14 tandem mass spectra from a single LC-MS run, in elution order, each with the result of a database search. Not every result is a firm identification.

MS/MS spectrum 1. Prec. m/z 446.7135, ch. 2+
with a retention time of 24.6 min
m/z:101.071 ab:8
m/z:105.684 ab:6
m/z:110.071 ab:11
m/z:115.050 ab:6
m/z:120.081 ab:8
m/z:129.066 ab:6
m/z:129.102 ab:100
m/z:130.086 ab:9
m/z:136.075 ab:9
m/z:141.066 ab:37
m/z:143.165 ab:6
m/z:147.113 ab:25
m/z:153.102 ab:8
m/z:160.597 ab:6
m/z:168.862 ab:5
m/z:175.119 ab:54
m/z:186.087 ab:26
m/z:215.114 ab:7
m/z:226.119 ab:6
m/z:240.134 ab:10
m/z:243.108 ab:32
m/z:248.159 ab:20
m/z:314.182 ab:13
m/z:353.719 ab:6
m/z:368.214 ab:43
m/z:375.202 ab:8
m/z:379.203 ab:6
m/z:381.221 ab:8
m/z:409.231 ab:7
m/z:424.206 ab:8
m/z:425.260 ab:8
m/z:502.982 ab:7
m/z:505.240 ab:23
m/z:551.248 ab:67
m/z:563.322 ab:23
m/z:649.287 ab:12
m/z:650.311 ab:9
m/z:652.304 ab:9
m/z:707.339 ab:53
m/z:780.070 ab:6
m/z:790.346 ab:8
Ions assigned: 115.050 -> b2; 129.102 -> y1-18; 130.086 -> y1-17; 147.113 -> y1; 186.087 -> b3; 215.114 -> a4; 243.108 -> b4; 248.159 -> y2; 379.203 -> y3; 551.248 -> y5; 650.311 -> y6; 707.339 -> y7
Putative peptide: GGAGVGS[+27.9949]MTK, 0.85

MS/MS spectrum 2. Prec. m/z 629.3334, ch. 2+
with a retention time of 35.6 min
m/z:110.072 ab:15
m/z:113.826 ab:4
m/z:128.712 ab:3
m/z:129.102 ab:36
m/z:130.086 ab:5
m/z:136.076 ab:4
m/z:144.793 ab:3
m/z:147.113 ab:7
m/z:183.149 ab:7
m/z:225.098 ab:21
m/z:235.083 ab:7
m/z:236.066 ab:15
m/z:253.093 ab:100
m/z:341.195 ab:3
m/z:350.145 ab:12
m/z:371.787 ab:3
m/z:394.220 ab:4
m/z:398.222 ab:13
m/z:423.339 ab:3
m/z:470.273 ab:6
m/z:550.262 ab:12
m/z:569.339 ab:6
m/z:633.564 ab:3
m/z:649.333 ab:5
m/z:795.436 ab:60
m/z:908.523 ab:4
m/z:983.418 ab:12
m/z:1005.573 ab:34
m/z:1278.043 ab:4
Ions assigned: 110.072 -> imm H; 129.102 -> y1-18; 130.086 -> y1-17; 147.113 -> y1; 225.098 -> a2; 235.083 -> b2-18; 253.093 -> b2; 350.145 -> b3; 398.222 -> y7(2+); 470.273 -> y4; 550.262 -> int PEVAH[+15.9949]; 569.339 -> y5; 649.333 -> int PEVAH[+15.9949]V; 795.436 -> y7; 908.523 -> y8; 1005.573 -> y9
Putative peptide: DHPLPEVAH[+15.9949]VK, 0.70

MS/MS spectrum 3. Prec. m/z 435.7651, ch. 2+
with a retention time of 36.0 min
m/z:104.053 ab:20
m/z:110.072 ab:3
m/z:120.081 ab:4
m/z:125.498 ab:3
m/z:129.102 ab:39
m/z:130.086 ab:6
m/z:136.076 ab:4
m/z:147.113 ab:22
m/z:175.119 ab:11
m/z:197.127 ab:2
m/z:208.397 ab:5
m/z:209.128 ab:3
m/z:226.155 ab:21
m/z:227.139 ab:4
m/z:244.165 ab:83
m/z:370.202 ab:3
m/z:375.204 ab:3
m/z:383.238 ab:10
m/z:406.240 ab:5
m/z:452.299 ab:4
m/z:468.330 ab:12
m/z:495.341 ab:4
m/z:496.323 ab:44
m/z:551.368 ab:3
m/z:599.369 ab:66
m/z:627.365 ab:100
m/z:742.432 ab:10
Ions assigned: 104.053 -> imm M; 129.102 -> y1-18; 130.086 -> y1-17; 147.113 -> y1; 226.155 -> y2-18; 227.139 -> y2-17; 244.165 -> y2; 375.204 -> y3; 383.238 -> b3; 468.330 -> a4; 496.323 -> b4; 599.369 -> a5; 627.365 -> b5
Putative peptide: [+26.0157]-RVTIMPK, 0.80

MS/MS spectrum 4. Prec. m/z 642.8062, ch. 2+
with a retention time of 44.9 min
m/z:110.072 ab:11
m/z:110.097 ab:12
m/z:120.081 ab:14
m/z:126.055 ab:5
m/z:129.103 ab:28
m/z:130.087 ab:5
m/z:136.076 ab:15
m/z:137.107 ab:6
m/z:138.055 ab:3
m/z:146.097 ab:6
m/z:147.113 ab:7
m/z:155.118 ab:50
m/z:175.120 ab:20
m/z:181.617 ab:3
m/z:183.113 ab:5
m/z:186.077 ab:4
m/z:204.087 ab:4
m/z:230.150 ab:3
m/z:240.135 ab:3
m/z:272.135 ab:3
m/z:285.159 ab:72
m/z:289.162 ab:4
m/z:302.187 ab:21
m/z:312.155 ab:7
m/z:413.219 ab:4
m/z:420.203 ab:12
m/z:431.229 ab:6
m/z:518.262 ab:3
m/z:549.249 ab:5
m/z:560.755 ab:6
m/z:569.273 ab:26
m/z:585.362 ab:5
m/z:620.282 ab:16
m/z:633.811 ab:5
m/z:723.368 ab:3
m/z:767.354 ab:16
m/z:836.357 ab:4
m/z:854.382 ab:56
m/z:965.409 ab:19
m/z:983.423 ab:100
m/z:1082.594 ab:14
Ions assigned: 120.081 -> imm F; 146.097 -> a1; 175.120 -> y1; 272.135 -> y2-17; 285.159 -> b2-17; 289.162 -> y2; 302.187 -> b2; 413.219 -> b3-18; 420.203 -> y3; 431.229 -> b3; 518.262 -> b4; 549.249 -> y4; 620.282 -> y5; 767.354 -> y6; 854.382 -> y7; 965.409 -> y8-18; 983.423 -> y8
Putative peptide: [+26.0157]-FKESFAEMNR, 0.45

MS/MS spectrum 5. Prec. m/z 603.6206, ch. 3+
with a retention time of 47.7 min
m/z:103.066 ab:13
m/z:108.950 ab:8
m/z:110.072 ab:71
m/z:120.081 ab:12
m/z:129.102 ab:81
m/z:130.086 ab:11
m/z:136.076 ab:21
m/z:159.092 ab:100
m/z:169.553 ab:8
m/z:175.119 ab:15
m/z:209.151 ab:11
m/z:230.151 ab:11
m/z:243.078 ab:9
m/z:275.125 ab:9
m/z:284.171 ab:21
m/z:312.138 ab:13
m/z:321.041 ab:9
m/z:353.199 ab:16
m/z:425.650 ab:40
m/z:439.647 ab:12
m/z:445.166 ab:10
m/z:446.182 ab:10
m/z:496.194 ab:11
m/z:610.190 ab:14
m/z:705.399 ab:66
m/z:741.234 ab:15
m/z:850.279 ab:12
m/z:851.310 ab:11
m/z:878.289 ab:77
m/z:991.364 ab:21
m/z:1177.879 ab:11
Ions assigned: 110.072 -> imm H; 129.102 -> y1-18; 130.086 -> y1-17; 230.151 -> int TK; 243.078 -> b2; 353.199 -> y6(2+); 439.647 -> b7(2+); 496.194 -> b8(2+); 610.190 -> b5; 705.399 -> y6; 741.234 -> b6; 878.289 -> b7; 991.364 -> b8
Putative peptide: C[+39.9949]VDDHMHLIPTMTKK, 0.40

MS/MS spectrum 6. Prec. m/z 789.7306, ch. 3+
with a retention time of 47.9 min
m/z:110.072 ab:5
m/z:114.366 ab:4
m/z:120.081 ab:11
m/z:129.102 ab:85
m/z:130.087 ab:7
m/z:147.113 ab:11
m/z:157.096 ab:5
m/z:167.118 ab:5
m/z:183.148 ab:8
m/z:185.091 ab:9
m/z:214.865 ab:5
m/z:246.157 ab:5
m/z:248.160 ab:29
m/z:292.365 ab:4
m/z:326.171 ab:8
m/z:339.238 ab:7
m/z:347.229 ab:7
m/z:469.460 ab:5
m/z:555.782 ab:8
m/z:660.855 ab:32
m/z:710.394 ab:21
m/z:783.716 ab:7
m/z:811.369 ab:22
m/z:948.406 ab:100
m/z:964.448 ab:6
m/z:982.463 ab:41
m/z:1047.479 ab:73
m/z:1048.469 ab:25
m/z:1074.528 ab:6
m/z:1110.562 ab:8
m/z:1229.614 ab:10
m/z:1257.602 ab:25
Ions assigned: 120.081 -> imm F; 129.102 -> y1-18; 130.087 -> y1-17; 147.113 -> y1; 157.096 -> a2; 185.091 -> b2; 248.160 -> y2; 339.238 -> int PLK; 347.229 -> y3; 555.782 -> y9(2+); 660.855 -> y11(2+); 710.394 -> y12(2+); 783.716 -> precursor-18(3+); 948.406 -> b8; 964.448 -> y8-18; 982.463 -> y8; 1047.479 -> b9; 1110.562 -> y9; 1229.614 -> a11; 1257.602 -> b11
Putative peptide: [+42.0106]-AAFERESDVPLKTEEFEVTK, 0.35

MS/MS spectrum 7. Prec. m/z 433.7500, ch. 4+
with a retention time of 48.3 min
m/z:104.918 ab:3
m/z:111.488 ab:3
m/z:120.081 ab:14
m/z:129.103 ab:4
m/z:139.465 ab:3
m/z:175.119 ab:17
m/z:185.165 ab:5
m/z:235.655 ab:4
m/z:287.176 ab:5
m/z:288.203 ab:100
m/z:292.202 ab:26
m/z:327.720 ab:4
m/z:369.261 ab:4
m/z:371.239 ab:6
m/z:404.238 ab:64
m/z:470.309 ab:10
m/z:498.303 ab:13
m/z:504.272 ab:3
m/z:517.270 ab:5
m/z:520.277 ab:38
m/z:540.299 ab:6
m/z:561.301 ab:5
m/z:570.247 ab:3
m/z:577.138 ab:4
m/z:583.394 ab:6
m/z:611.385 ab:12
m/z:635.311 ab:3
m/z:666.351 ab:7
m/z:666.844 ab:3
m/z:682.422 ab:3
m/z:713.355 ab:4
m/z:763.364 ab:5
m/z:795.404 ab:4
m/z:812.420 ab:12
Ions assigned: 120.081 -> imm F; 175.119 -> y1; 185.165 -> a2; 288.203 -> y2; 369.261 -> b3; 404.238 -> y6(2+); 470.309 -> a4; 498.303 -> b4; 504.272 -> y4; 517.270 -> y8-17(2+); 520.277 -> int DFK[+28.0313]T; 540.299 -> y13(3+); 561.301 -> y9(2+); 583.394 -> a5; 611.385 -> b5; 682.422 -> b6
Putative peptide: LVREIAQDFK[+28.0313]TDLR, 0.85

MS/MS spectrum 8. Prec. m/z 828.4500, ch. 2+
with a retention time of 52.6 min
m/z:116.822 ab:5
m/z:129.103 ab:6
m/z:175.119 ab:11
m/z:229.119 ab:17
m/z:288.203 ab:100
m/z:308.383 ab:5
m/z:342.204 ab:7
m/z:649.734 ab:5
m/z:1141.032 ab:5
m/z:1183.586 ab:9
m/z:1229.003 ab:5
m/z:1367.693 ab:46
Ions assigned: 175.119 -> y1; 229.119 -> b2; 288.203 -> y2; 342.204 -> b3; 1183.586 -> y9-17; 1367.693 -> b11
Putative peptide: EVILPERWTQDLR isolated at M+1, 0.90

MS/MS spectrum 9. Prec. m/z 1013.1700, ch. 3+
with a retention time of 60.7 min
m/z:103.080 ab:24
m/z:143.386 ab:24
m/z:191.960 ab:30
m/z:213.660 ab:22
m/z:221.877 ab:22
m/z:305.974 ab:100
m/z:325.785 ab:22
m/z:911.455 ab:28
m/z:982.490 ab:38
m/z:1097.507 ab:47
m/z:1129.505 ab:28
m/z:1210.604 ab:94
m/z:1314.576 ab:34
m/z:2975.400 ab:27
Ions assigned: 911.455 -> y8; 982.490 -> y9; 1097.507 -> y10; 1129.505 -> b10; 1210.604 -> y11; 1314.576 -> b12
Putative peptide: RVLSGQDDEEQGLTAQVLDASSLSFNTR isolated at M+1, 0.60

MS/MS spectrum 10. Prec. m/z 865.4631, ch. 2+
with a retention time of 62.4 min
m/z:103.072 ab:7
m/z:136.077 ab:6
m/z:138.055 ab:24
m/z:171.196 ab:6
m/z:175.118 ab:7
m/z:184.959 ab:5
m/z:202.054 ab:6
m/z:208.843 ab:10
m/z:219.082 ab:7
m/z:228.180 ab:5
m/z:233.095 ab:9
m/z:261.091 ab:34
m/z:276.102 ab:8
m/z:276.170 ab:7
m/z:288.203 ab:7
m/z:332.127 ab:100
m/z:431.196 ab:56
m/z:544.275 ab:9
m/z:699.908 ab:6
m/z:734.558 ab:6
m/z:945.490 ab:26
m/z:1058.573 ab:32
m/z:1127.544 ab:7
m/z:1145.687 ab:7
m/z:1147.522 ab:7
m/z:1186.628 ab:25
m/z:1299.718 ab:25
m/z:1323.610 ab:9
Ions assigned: 175.118 -> y1; 233.095 -> a2; 261.091 -> b2; 288.203 -> y2; 332.127 -> b3; 431.196 -> b4; 544.275 -> b5; 699.908 -> y12(2+); 945.490 -> y8; 1058.573 -> y9; 1186.628 -> y10; 1299.718 -> y11
Putative peptide: [+27.9949]-TMAVLQIEAEKAELR, 0.70; else T[+27.9949]MAVLQIEAEKAELR, 0.20

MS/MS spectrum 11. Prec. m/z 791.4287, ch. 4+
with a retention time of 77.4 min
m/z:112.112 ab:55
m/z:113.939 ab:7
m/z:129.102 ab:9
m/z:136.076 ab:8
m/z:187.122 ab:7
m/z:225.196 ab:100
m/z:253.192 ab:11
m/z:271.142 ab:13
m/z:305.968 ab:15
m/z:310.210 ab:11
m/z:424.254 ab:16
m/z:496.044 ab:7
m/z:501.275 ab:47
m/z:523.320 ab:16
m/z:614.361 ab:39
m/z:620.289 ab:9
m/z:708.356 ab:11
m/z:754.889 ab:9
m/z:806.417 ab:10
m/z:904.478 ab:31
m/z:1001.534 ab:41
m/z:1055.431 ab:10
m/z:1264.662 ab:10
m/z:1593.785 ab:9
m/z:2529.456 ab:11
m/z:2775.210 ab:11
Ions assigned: 112.112 -> a1; 129.102 -> y1-18; 136.076 -> imm Y; 225.196 -> a2; 253.192 -> b2; 310.210 -> b3; 424.254 -> b4; 501.275 -> y9(2+); 523.320 -> b5; 708.356 -> y6; 904.478 -> y8; 1001.534 -> y9
Putative peptide: [+26.0157]-LLGNVLVC[+57.0215]VLAHHFGKEFTPPVQAAYQK, 0.40

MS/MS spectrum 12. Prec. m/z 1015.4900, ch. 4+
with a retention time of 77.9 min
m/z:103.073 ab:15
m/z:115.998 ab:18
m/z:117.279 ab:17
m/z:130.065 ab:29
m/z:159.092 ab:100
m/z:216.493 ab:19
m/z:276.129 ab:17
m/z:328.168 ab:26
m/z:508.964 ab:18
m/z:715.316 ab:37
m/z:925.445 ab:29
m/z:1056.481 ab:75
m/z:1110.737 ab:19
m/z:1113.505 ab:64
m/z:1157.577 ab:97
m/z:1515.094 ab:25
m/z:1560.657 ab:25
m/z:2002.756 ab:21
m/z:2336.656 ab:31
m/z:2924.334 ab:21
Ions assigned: 130.065 -> y2-17(2+); 159.092 -> imm W; 715.316 -> b5; 925.445 -> b7; 1056.481 -> b8; 1113.505 -> b9; 1157.577 -> y21(2+)
Putative peptide: ERWENPLMGWASTADPLSNMVLTFSTKEDAVSFAEK isolated at M+1, 0.60

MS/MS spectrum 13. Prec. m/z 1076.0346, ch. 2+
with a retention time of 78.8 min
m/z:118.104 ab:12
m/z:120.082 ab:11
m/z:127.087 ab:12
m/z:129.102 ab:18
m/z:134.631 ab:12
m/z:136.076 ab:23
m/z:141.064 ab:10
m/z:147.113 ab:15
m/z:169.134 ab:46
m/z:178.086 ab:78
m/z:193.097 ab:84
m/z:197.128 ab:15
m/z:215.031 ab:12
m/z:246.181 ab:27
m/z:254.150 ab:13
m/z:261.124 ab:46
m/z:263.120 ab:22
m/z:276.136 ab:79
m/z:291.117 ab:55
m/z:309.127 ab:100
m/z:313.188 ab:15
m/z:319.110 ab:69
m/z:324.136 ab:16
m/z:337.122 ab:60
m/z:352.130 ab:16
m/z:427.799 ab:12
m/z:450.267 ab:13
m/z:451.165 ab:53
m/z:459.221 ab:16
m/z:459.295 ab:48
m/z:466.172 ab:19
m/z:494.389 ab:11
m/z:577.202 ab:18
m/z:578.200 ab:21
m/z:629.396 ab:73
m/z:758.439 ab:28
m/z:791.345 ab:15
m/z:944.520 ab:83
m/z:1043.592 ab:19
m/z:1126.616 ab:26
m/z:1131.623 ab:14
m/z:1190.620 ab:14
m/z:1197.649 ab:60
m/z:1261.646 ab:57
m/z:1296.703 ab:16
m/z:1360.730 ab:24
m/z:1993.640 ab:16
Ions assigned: 129.102 -> y1-18; 136.076 -> imm Y; 147.113 -> y1; 169.134 -> int PV-28; 178.086 -> a1; 197.128 -> int PV; 246.181 -> y2; 254.150 -> int GPV; 309.127 -> a2; 313.188 -> int NVV; 319.110 -> b2-18; 337.122 -> b2; 451.165 -> b3; 459.295 -> y4; 577.202 -> b5-18; 578.200 -> b5-17; 629.396 -> y6; 758.439 -> y7; 791.345 -> b7; 944.520 -> y8; 1043.592 -> y9; 1190.620 -> y10; 1261.646 -> y11; 1360.730 -> y12
Putative peptide: [+42.0106]-YMNSGPVVAM[+15.9949]VWEGLNVVK, 0.85

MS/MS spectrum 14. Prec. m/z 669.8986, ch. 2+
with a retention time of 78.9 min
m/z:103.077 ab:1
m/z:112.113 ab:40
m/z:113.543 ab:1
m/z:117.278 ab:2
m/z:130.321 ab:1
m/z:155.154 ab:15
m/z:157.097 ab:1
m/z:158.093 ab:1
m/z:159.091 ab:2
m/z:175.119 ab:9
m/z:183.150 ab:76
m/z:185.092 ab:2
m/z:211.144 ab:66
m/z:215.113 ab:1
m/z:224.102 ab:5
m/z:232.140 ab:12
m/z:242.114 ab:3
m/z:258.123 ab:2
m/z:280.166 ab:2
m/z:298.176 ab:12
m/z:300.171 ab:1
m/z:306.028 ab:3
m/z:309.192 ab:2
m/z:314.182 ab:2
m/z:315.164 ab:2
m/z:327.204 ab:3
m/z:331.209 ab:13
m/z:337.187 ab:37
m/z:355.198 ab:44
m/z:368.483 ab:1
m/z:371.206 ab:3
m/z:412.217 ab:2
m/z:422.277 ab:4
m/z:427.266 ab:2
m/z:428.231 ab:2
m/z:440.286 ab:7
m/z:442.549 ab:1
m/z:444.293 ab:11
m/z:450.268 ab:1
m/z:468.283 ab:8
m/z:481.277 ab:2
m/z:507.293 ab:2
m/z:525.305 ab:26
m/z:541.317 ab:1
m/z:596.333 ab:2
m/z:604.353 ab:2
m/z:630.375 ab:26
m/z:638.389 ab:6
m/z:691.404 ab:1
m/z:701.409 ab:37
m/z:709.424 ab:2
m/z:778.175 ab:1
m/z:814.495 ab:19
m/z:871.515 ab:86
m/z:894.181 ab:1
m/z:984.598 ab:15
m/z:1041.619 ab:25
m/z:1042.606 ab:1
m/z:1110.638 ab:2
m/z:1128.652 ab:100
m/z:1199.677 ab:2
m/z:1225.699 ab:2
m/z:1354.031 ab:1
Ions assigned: 112.113 -> a1; 157.097 -> int VG; 158.093 -> y1-17; 159.091 -> imm W; 175.119 -> y1; 183.150 -> a2; 211.144 -> b2; 215.113 -> y2-17; 232.140 -> y2; 258.123 -> int AW; 280.166 -> b3-18; 298.176 -> b3; 300.171 -> int WI; 314.182 -> y3-17; 315.164 -> int SGLG; 327.204 -> a4; 331.209 -> y3; 337.187 -> b4-18; 355.198 -> b4; 371.206 -> int LAW; 427.266 -> y4-17; 428.231 -> int GLAW; 440.286 -> a5; 444.293 -> y4; 450.268 -> b5-18; 468.283 -> b5; 507.293 -> b6-18; 525.305 -> b6; 630.375 -> y5; 638.389 -> b7; 701.409 -> y6; 709.424 -> b8; 814.495 -> y7; 871.515 -> y8; 984.598 -> y9; 1041.619 -> y10; 1110.638 -> y11-18; 1128.652 -> y11
Putative peptide: [+26.0157]-IASGLGLAWIVGR, 0.85

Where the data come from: Organism of origin: Homo sapiens. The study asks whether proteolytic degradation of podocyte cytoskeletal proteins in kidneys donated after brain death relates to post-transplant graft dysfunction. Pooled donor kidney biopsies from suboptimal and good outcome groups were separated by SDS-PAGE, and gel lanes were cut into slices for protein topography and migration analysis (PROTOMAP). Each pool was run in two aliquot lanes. The sample: run type: fraction series; material: kidney cortex biopsy, pooled; fraction: gel slice 22. For digestion, trypsin was used. Acquired on Q Exactive HF.